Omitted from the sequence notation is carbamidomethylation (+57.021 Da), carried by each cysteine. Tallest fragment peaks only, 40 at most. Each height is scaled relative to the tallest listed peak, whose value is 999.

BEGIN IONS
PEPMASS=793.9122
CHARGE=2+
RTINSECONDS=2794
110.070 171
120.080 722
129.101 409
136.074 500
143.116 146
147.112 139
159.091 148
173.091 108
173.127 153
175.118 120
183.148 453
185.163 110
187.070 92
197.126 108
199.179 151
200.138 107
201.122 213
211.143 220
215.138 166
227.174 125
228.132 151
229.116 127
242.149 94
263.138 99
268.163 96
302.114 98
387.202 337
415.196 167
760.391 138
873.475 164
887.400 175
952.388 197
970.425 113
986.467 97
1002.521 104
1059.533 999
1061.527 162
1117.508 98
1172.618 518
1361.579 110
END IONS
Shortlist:
* M(ox)GPILGELQELSQR: 0.99
Calculated mass: 1585.8134 Da
Precursor error: -2.2 ppm
Share of listed intensity explained: 33%
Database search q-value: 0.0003
Annotation: y1 (175.118), internal-GPI (268.163), b3 (302.114), a4 (387.202), b4 (415.196), y6 (760.391), y7 (873.475), y8 (1002.521), y9 (1059.533), y10 (1172.618)

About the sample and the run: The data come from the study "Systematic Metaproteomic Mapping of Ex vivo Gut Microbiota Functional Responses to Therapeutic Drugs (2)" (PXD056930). Protease for the digest: trypsin. Instrument = Orbitrap Exploris 480; fragmentation = HCD.